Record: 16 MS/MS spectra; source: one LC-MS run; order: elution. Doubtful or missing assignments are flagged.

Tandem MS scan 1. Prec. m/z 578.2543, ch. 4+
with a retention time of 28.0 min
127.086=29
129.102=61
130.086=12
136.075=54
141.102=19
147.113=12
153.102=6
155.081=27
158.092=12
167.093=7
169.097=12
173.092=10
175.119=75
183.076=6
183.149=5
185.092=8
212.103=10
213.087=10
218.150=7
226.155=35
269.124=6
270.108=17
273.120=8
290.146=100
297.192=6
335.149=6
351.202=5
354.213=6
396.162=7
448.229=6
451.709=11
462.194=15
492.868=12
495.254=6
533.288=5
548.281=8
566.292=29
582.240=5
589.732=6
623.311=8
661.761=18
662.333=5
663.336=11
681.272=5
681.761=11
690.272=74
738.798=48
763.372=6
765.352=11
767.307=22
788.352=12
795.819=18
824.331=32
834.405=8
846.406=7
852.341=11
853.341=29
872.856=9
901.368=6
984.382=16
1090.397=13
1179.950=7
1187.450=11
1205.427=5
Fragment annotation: 175.119 -> y1 +R | 290.146 -> y2 +D | 462.194 -> y4 +GD | 853.341 -> y8 | 984.382 -> y9 +M | 589.732 -> y10^2+ +H(cam) | 661.761 -> y12^2+ +GS | 690.272 -> y13^2+ +G | 738.798 -> y14^2+ +P | 492.868 -> y14^3+ | 767.307 -> y15^2+ +G | 795.819 -> y16^2+ +G | 824.331 -> y17^2+ +G | 872.856 -> y18^2+ +P | 582.240 -> y18^3+ | 901.368 -> y19^2+ +G | 169.097 -> b2 +AP | 297.192 -> b3 +K | 566.292 -> b6 +PDG | 834.405 -> b10 | 158.092 -> y1-NH3 | 273.120 -> y2-NH3 | 681.272 -> y13-H2O^2+ | 681.761 -> y13-NH3^2+ | 548.281 -> b6-H2O | 141.102 -> a2 | 127.086 -> internal GP-CO | 155.081 -> internal GP | 185.092 -> internal PD-CO | 212.103 -> internal GPG | 213.087 -> internal PD | 226.155 -> internal PK | 269.124 -> internal GPGG | 270.108 -> internal PDG | 396.162 -> internal GGSH(cam) | 495.254 -> internal PKPDG | 136.075 -> Imm-Y
Likeliest peptide: APKPDGPGGGPGGSH(cam)MGGNYGDDR (prob. 0.90)
Formula: C94H140N32O35S
Calculated mass: 2308.9880 Da
Intensity explained: 75%
Residues the ladder does not order: A1-P2, P4-D5, G13-S14, G17-Y20, G21-D22

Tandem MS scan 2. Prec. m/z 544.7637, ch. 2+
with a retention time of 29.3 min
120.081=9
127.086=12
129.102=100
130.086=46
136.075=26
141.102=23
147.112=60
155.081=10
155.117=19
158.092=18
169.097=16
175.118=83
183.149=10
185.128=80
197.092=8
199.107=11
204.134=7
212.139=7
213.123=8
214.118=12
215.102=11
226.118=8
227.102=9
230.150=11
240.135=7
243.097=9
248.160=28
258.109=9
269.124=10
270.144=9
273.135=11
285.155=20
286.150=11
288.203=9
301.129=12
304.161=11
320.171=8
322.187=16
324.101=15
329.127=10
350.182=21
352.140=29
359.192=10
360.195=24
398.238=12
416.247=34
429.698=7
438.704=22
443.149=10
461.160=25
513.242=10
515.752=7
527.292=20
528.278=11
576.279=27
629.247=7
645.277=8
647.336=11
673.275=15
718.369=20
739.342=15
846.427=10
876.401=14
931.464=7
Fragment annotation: 147.112 -> y1 +K | 248.160 -> y2 +T | 416.247 -> y4 +PA | 576.279 -> y5 +C(cam) | 739.342 -> y6 +Y | 876.401 -> y7 +H | 438.704 -> y7^2+ | 213.123 -> b2 +(+26)-SV | 350.182 -> b3 +H | 513.242 -> b4 +Y | 673.275 -> b5 +C(cam) | 129.102 -> y1-H2O | 130.086 -> y1-NH3 | 230.150 -> y2-H2O | 398.238 -> y4-H2O | 429.698 -> y7-H2O^2+ | 185.128 -> a2 | 322.187 -> a3 | 645.277 -> a5 | 270.144 -> internal PAT | 329.127 -> internal C(cam)PA | 461.160 -> internal HYC(cam) | 136.075 -> Imm-Y
Likeliest peptide: (+26)-SVHYC(cam)PATK (prob. 0.85)
Calculated mass: 1087.5121 Da
Intensity explained: 51%
Residues the ladder does not order: S1-V2, P6-A7

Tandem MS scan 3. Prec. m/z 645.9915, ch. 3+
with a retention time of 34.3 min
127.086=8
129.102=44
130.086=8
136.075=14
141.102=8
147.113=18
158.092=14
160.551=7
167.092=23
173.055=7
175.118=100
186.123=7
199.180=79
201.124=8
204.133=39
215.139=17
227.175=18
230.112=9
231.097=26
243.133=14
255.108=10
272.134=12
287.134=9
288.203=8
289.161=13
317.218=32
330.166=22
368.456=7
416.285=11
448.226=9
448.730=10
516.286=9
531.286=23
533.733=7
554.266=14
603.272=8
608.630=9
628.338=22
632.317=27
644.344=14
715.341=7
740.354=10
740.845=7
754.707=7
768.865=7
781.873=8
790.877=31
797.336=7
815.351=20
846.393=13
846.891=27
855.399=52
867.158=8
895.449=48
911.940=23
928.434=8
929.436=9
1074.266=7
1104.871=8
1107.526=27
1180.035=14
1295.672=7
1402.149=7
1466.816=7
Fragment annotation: 175.118 -> y1 +R | 288.203 -> y2 +L | 516.286 -> y4 +NN | 644.344 -> y5 +Q | 895.449 -> y7 +GH(cam) | 448.226 -> y7^2+ | 1107.526 -> y9 +PD | 554.266 -> y9^2+ | 632.317 -> y10^2+ +R | 740.354 -> y12^2+ +TD | 790.877 -> y13^2+ +T | 855.399 -> y14^2+ +E | 911.940 -> y15^2+ +L | 227.175 -> b2 +LL | 158.092 -> y1-NH3 | 781.873 -> y13-H2O^2+ | 846.393 -> y14-H2O^2+ | 846.891 -> y14-NH3^2+ | 199.180 -> a2 | 173.055 -> internal DG | 215.139 -> internal LE-CO | 231.097 -> internal ET | 243.133 -> internal LE | 272.134 -> internal DR | 448.730 -> y7^2+ 13C
Likeliest peptide: LLETTDRPDGH(cam)QNNLR (prob. 0.75)

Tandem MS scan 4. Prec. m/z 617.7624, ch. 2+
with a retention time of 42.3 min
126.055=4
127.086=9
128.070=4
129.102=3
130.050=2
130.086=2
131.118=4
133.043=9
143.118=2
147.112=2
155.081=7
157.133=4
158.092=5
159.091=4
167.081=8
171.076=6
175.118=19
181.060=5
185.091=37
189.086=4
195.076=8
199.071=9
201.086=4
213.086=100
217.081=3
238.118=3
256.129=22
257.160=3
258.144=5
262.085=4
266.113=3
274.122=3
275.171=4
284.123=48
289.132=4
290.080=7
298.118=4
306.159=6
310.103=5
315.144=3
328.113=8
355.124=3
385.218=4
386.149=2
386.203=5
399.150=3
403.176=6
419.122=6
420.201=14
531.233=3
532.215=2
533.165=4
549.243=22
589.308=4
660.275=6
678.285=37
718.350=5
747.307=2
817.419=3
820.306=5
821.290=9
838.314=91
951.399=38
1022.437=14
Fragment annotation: 175.118 -> y1 +R | 306.159 -> y2 +M | 420.201 -> y3 +N | 549.243 -> y4 +E | 678.285 -> y5 +E | 838.314 -> y6 +C(cam) | 951.399 -> y7 +L | 1022.437 -> y8 +A | 213.086 -> b2 +(+26)-EG | 284.123 -> b3 +A | 158.092 -> y1-NH3 | 289.132 -> y2-NH3 | 403.176 -> y3-NH3 | 531.233 -> y4-H2O | 532.215 -> y4-NH3 | 660.275 -> y5-H2O | 820.306 -> y6-H2O | 821.290 -> y6-NH3 | 195.076 -> b2-H2O | 266.113 -> b3-H2O | 128.070 -> a1 | 185.091 -> a2 | 256.129 -> a3 | 262.085 -> internal C(cam)E-CO | 274.122 -> internal LC(cam) | 290.080 -> internal C(cam)E | 419.122 -> internal C(cam)EE | 533.165 -> internal C(cam)EEN | 133.043 -> Imm-C(cam)
Likeliest peptide: (+26)-EGALC(cam)EENMR (prob. 0.90)
Calculated mass: 1233.5118 Da
Intensity explained: 78%
Residues the ladder does not order: E1-G2

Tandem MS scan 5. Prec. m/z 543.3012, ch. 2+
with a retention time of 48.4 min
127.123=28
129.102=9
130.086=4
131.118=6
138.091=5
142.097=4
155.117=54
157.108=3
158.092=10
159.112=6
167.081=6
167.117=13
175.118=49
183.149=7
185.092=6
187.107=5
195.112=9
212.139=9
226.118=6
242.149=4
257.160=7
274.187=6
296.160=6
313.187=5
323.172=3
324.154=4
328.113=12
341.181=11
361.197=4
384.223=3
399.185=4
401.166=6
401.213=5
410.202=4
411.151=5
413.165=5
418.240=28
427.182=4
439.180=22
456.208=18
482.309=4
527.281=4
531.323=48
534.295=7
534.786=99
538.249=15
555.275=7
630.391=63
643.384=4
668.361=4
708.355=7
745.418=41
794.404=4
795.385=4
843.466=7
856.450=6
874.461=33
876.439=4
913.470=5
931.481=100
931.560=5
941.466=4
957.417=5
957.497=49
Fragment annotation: 175.118 -> y1 +R | 274.187 -> y2 +V | 418.240 -> y4 +GS | 531.323 -> y5 +L | 630.391 -> y6 +V | 745.418 -> y7 +D | 874.461 -> y8 +E | 931.481 -> y9 +G | 155.117 -> b1 +(+26)-K | 212.139 -> b2 +G | 341.181 -> b3 +E | 456.208 -> b4 +D | 555.275 -> b5 +V | 668.361 -> b6 +L | 157.108 -> y1-H2O | 158.092 -> y1-NH3 | 257.160 -> y2-NH3 | 401.213 -> y4-NH3 | 856.450 -> y8-H2O | 913.470 -> y9-H2O | 195.112 -> b2-NH3 | 323.172 -> b3-H2O | 324.154 -> b3-NH3 | 439.180 -> b4-NH3 | 538.249 -> b5-NH3 | 708.355 -> b7-NH3 | 794.404 -> b8-H2O | 795.385 -> b8-NH3 | 127.123 -> a1 | 313.187 -> a3 | 527.281 -> a5 | 534.295 -> p-H2O^2+ | 534.786 -> p-NH3^2+ | 159.112 -> internal SV-CO | 187.107 -> internal SV | 401.166 -> internal GEDV
Likeliest peptide: (+26)-KGEDVLGSVR (prob. 0.90)
Calculated mass: 1084.5877 Da
Intensity explained: 79%
Residues the ladder does not order: G7-S8

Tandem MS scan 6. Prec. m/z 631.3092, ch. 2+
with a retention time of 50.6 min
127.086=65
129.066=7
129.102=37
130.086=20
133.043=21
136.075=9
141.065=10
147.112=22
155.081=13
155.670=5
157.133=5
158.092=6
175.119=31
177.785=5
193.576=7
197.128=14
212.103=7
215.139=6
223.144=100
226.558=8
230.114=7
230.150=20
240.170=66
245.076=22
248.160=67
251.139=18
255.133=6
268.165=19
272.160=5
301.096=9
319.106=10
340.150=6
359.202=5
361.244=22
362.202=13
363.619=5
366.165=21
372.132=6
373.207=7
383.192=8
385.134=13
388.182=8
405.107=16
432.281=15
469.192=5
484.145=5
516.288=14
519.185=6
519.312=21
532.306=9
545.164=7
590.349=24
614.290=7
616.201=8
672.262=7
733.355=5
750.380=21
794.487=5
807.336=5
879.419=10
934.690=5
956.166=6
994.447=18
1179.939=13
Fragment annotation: 147.112 -> y1 +K | 248.160 -> y2 +T | 361.244 -> y3 +I | 432.281 -> y4 +A | 519.312 -> y5 +S | 590.349 -> y6 +A | 750.380 -> y7 +C(cam) | 879.419 -> y8 +E | 994.447 -> y9 +D | 155.081 -> b1 +(+26)-Q | 268.165 -> b2 +L | 383.192 -> b3 +D | 672.262 -> b5 +EC(cam) | 129.102 -> y1-H2O | 130.086 -> y1-NH3 | 230.150 -> y2-H2O | 733.355 -> y7-NH3 | 251.139 -> b2-NH3 | 366.165 -> b3-NH3 | 127.086 -> a1 | 240.170 -> a2 | 197.128 -> internal IT-H2O | 212.103 -> internal ASA-H2O | 215.139 -> internal IT | 230.114 -> internal ASA | 245.076 -> internal DE | 272.160 -> internal SAI | 301.096 -> internal C(cam)AS-H2O | 319.106 -> internal C(cam)AS | 373.207 -> internal SAIT | 405.107 -> internal DEC(cam) | 133.043 -> Imm-C(cam)
Likeliest peptide: (+26)-QLDEC(cam)ASAITK (prob. 0.90)
Calculated mass: 1260.6020 Da
Intensity explained: 65%
Residues the ladder does not order: none

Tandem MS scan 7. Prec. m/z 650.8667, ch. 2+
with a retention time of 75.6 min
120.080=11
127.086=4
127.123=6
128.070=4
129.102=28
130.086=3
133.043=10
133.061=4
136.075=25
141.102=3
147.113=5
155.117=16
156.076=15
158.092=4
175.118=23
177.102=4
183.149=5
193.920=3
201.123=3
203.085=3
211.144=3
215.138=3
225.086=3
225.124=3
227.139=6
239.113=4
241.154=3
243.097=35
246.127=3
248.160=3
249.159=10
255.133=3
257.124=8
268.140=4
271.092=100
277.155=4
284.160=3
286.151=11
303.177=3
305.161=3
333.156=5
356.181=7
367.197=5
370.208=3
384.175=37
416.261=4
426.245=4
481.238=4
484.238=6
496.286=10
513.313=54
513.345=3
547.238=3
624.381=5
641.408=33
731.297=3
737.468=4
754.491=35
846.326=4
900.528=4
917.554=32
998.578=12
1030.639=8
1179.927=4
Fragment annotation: 175.118 -> y1 +R | 303.177 -> y2 +Q | 416.261 -> y3 +I | 513.313 -> y4 +P | 641.408 -> y5 +K | 754.491 -> y6 +L | 917.554 -> y7 +Y | 1030.639 -> y8 +L | 271.092 -> b2 +(+26)-ED | 384.175 -> b3 +L | 547.238 -> b4 +Y | 158.092 -> y1-NH3 | 286.151 -> y2-NH3 | 496.286 -> y4-NH3 | 624.381 -> y5-NH3 | 737.468 -> y6-NH3 | 900.528 -> y7-NH3 | 128.070 -> a1 | 243.097 -> a2 | 356.181 -> a3 | 183.149 -> internal PI-CO | 211.144 -> internal PI | 249.159 -> internal LY-CO | 277.155 -> internal LY | 136.075 -> Imm-Y
Likeliest peptide: (+26)-EDLYLKPIQR (prob. 0.90)
Calculated mass: 1299.7187 Da
Intensity explained: 68%
Residues the ladder does not order: E1-D2

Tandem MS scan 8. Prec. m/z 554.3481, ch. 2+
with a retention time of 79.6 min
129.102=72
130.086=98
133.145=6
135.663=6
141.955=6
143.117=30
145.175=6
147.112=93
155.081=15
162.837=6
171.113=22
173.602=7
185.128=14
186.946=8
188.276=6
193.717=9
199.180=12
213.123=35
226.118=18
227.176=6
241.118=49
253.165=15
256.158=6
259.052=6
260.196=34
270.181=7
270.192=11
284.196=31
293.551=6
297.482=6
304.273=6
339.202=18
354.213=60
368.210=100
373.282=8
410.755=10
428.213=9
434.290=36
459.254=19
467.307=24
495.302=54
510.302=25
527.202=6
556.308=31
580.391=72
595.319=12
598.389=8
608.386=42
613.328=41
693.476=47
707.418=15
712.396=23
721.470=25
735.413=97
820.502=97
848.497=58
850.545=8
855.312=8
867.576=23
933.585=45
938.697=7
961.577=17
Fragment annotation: 147.112 -> y1 +K | 260.196 -> y2 +L | 373.282 -> y3 +L | 598.389 -> y5 +PQ | 867.576 -> y7 +IR | 434.290 -> y7^2+ | 241.118 -> b2 +(+26)-VD | 510.302 -> b4 +IR | 735.413 -> b6 +PQ | 368.210 -> b6^2+ | 848.497 -> b7 +L | 961.577 -> b8 +L | 129.102 -> y1-H2O | 130.086 -> y1-NH3 | 850.545 -> y7-NH3 | 213.123 -> a2 | 707.418 -> a6 | 820.502 -> a7 | 933.585 -> a8 | 199.180 -> internal LL-CO | 226.118 -> internal PQ | 227.176 -> internal LL | 270.192 -> internal IR | 339.202 -> internal PQL | 495.302 -> internal IRPQ
Likeliest peptide: (+26)-VDIRPQLLK (prob. 0.80)

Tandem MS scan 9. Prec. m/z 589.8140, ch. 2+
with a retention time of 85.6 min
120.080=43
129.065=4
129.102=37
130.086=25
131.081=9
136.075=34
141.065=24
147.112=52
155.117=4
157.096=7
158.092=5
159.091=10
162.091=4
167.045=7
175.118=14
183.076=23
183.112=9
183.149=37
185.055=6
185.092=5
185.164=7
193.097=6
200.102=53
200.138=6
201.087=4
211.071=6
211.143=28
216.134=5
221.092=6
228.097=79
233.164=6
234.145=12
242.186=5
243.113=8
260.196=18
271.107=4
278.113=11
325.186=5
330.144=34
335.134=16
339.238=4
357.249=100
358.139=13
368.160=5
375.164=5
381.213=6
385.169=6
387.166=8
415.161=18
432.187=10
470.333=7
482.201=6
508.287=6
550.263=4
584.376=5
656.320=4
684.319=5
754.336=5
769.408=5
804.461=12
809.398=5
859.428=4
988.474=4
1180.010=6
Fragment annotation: 147.112 -> y1 +K | 260.196 -> y2 +L | 357.249 -> y3 +P | 470.333 -> y4 +I | 584.376 -> y5 +N | 804.461 -> y7 +GY | 228.097 -> b2 +(+26)-SN | 375.164 -> b3 +F | 432.187 -> b4 +G | 129.102 -> y1-H2O | 130.086 -> y1-NH3 | 242.186 -> y2-H2O | 339.238 -> y3-H2O | 211.071 -> b2-NH3 | 358.139 -> b3-NH3 | 415.161 -> b4-NH3 | 200.102 -> a2 | 183.149 -> internal IP-CO | 193.097 -> internal GY-CO | 211.143 -> internal IP | 221.092 -> internal GY | 278.113 -> internal YN | 325.186 -> internal NIP | 335.134 -> internal GYN | 368.160 -> internal FGY | 482.201 -> internal NFGY | 120.080 -> Imm-F | 136.075 -> Imm-Y
Likeliest peptide: (+26)-SNFGYNIPLK (prob. 0.85)
Calculated mass: 1177.6132 Da
Intensity explained: 69%
Residues the ladder does not order: S1-N2

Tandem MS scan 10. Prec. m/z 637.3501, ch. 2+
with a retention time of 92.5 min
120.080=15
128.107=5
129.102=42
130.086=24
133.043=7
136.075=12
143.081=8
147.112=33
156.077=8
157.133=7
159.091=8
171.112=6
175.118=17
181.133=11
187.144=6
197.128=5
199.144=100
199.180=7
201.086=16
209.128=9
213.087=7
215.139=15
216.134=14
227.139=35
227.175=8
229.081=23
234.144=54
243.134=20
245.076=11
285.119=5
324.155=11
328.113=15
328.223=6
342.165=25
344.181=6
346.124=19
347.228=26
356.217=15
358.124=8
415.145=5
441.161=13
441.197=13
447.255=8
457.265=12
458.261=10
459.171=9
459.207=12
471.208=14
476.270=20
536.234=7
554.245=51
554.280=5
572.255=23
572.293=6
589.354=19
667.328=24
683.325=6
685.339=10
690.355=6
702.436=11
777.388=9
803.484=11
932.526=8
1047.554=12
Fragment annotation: 147.112 -> y1 +K | 234.144 -> y2 +S | 347.228 -> y3 +I | 476.270 -> y4 +E | 589.354 -> y5 +L | 702.436 -> y6 +L | 803.484 -> y7 +T | 932.526 -> y8 +E | 1047.554 -> y9 +D | 227.139 -> b2 +(+26)-LS | 342.165 -> b3 +D | 471.208 -> b4 +E | 572.255 -> b5 +T | 685.339 -> b6 +L | 129.102 -> y1-H2O | 130.086 -> y1-NH3 | 216.134 -> y2-H2O | 458.261 -> y4-H2O | 209.128 -> b2-H2O | 324.155 -> b3-H2O | 554.245 -> b5-H2O | 667.328 -> b6-H2O | 199.144 -> a2 | 187.144 -> internal TL-CO | 197.128 -> internal TL-H2O | 199.180 -> internal LL-CO | 215.139 -> internal TL | 227.175 -> internal LL | 243.134 -> internal LE | 245.076 -> internal DE | 328.113 -> internal DET-H2O | 328.223 -> internal TLL | 344.181 -> internal ETL | 346.124 -> internal DET | 356.217 -> internal LLE | 457.265 -> internal ETLL | 459.207 -> internal DETL
Likeliest peptide: (+26)-LSDETLLEISK (prob. 0.90)
Calculated mass: 1272.6813 Da
Intensity explained: 75%
Residues the ladder does not order: L1-S2

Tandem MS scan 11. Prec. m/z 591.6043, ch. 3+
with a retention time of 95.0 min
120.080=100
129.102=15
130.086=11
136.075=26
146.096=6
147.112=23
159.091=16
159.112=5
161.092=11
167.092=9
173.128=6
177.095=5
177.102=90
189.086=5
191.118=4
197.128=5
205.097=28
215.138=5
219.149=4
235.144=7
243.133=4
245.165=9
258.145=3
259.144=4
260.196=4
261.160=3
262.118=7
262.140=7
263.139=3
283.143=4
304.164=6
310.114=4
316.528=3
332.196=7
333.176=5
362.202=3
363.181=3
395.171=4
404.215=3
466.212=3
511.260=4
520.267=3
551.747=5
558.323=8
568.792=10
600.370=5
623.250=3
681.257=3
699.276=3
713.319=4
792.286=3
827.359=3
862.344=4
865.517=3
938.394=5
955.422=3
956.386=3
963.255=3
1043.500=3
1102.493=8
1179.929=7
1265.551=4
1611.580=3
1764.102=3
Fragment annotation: 147.112 -> y1 +K | 262.140 -> y2 +D | 333.176 -> y3 +A | 167.092 -> y3^2+ | 404.215 -> y4 +A | 713.319 -> y6 +H(cam)D | 827.359 -> y7 +N | 955.422 -> y8 +Q | 1102.493 -> y9 +F | 551.747 -> y9^2+ | 1265.551 -> y10 +Y | 205.097 -> b2 +GF | 262.118 -> b3 +G | 129.102 -> y1-H2O | 130.086 -> y1-NH3 | 938.394 -> y8-NH3 | 177.102 -> a2 | 235.144 -> internal VY-CO | 263.139 -> internal VY | 304.164 -> internal GFV | 310.114 -> internal H(cam)D | 120.080 -> Imm-F | 136.075 -> Imm-Y
Likeliest peptide: GFGFVYFQNH(cam)DAADK (prob. 0.70); GFGFVYFQNHD(cam)AADK (prob. 0.05)
Too few site-determining ions to place the modification firmly.

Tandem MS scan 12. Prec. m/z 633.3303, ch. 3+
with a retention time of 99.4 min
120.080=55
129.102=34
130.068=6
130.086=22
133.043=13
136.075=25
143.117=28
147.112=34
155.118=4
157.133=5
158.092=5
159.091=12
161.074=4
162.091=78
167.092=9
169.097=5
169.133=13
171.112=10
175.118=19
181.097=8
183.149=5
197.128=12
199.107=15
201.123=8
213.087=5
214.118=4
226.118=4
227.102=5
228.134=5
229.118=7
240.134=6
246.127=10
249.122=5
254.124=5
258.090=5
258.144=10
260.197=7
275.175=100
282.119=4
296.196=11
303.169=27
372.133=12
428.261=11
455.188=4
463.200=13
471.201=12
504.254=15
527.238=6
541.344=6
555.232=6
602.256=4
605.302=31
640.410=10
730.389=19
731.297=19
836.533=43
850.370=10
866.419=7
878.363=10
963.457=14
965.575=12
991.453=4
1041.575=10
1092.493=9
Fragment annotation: 147.112 -> y1 +K | 260.197 -> y2 +L | 730.389 -> y6 | 1041.575 -> y9 +PTL | 303.169 -> b2 +(+26)-LY | 463.200 -> b3 +C(cam) | 129.102 -> y1-H2O | 130.086 -> y1-NH3 | 275.175 -> a2 | 240.134 -> internal LSG-H2O | 258.144 -> internal LSG | 282.119 -> internal SGH | 372.133 -> internal PC(cam)N | 471.201 -> internal PC(cam)NV | 133.043 -> Imm-C(cam) | 136.075 -> Imm-Y
Likeliest peptide: (+26)-LYC(cam)LSGHPTLPC(cam)NVLK (prob. 0.40)

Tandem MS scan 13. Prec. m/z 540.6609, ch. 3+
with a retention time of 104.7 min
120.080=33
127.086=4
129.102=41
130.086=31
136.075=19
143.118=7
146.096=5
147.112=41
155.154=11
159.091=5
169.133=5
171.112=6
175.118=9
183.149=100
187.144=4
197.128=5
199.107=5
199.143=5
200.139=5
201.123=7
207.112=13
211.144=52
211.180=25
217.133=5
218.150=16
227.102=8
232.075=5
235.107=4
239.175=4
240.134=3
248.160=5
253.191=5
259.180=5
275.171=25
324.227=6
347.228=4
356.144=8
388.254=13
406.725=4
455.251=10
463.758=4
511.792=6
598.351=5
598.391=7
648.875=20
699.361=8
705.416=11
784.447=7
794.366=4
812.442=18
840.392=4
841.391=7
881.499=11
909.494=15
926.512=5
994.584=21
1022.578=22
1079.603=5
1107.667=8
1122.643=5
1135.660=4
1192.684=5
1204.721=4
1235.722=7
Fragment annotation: 147.112 -> y1 +K | 218.150 -> y2 +A | 275.171 -> y3 +G | 388.254 -> y4 +L | 598.391 -> y6 +PI | 926.512 -> y9 +PC(cam)A | 463.758 -> y9^2+ | 598.351 -> y11^2+ +LR | 648.875 -> y12^2+ +T | 705.416 -> y13^2+ +L | 211.144 -> b2 +(+26)-LA | 324.227 -> b3 +L | 1022.578 -> b9 | 511.792 -> b9^2+ | 129.102 -> y1-H2O | 130.086 -> y1-NH3 | 200.139 -> y2-H2O | 201.123 -> y2-NH3 | 183.149 -> a2 | 994.584 -> a9 | 143.118 -> internal LG-CO | 171.112 -> internal LG | 232.075 -> internal C(cam)A
Likeliest peptide: (+26)-LALTLRPC(cam)APILGAK (prob. 0.85)
Calculated mass: 1618.9593 Da
Intensity explained: 59%
Residues the ladder does not order: L1-A2, L5-R6, P7-A9, P10-I11

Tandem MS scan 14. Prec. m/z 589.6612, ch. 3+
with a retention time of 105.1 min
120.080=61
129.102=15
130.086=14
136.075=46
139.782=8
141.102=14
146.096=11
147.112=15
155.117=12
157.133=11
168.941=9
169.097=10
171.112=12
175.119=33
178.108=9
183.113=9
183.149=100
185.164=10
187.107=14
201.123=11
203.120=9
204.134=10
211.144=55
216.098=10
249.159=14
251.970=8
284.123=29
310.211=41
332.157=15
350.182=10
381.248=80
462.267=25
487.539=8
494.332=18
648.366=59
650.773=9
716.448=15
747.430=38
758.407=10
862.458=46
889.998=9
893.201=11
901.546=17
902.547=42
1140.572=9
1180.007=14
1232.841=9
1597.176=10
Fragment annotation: 175.119 -> y1 +R | 462.267 -> y4 +ISS | 648.366 -> y6 +SV | 747.430 -> y7 +V | 862.458 -> y8 +D | 211.144 -> b2 +(+26)-AI | 310.211 -> b3 +V | 381.248 -> b4 +A | 494.332 -> b5 +I | 332.157 -> y3-NH3 | 183.149 -> a2 | 141.102 -> internal PA-CO | 169.097 -> internal PA | 171.112 -> internal VA | 183.113 -> internal IS-H2O | 187.107 -> internal VS | 201.123 -> internal IS | 284.123 -> internal PAD
Likeliest peptide: (+26)-AIVAIENPADVSVISSR (prob. 0.90)
Calculated mass: 1765.9574 Da
Intensity explained: 58%
Residues the ladder does not order: A1-I2, E6-A9, S12-V13, I14-S16

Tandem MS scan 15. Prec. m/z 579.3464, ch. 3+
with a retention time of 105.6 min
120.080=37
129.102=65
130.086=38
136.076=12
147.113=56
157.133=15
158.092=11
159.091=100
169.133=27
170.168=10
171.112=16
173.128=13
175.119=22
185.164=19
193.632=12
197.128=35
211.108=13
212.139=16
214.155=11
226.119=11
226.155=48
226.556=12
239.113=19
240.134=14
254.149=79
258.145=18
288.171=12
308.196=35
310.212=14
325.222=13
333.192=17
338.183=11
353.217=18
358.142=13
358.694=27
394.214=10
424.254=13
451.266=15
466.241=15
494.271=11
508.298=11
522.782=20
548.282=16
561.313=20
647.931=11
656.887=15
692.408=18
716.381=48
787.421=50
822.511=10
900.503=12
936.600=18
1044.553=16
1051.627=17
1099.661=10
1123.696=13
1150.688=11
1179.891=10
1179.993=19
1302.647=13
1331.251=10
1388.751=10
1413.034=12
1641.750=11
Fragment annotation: 147.113 -> y1 +K | 333.192 -> y2 +W | 548.282 -> y5 +GAS | 656.887 -> y12^2+ | 692.408 -> y13^2+ +A | 254.149 -> b2 +(+26)-LN | 353.217 -> b3 +V | 424.254 -> b4 +A | 129.102 -> y1-H2O | 130.086 -> y1-NH3 | 226.155 -> a2 | 325.222 -> a3 | 159.091 -> Imm-W
Likeliest peptide: (+26)-LNVAIVRPSIVGASWK (prob. 0.40)

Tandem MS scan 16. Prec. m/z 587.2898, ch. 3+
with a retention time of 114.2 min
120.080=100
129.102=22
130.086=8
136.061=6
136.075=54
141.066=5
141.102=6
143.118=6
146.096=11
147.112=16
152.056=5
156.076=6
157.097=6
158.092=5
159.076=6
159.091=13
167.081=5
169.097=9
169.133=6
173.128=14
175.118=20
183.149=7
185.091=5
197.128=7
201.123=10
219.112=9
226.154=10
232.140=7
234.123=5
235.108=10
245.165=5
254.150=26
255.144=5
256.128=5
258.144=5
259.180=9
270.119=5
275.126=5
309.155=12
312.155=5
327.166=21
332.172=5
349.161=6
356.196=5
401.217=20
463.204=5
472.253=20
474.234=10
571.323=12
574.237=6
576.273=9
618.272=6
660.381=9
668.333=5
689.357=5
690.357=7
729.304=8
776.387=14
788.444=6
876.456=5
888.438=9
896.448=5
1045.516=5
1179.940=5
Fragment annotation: 175.118 -> y1 +R | 232.140 -> y2 +G | 576.273 -> y5 +SQE | 689.357 -> y6 +L | 776.387 -> y7 +S | 169.097 -> b2 +(+26)-AA | 256.128 -> b3 +S | 327.166 -> b4 +A | 474.234 -> b5 +F | 158.092 -> y1-NH3 | 309.155 -> b4-H2O | 141.102 -> a2 | 141.066 -> internal AS-H2O | 159.076 -> internal AS | 173.128 -> internal SL-CO | 201.123 -> internal SL | 219.112 -> internal AF | 120.080 -> Imm-F | 136.075 -> Imm-Y
Likeliest peptide: (+26)-AASAFFTYVSLSQEGR (prob. 0.90)
Calculated mass: 1758.8577 Da
Intensity explained: 47%
Residues the ladder does not order: A1-A2, F6-V9, S12-E14

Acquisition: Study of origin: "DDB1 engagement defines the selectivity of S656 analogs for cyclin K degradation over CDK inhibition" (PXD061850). The origin of the sample is Homo sapiens. The study characterises S656, a molecular glue degrader that drives CRL4-dependent degradation of cyclin K, found in a phenotypic screen of primary acute myeloid leukemia specimens. Whole-proteome mass spectrometry compared OCI-AML5 cells treated for 5 hours with 8 µM S656 or DMSO vehicle in biological triplicate. Sample details: strain: OCI-AML5; material: cells. The protease here was trypsin. Instrument: Q Exactive HF; fragmentation: HCD.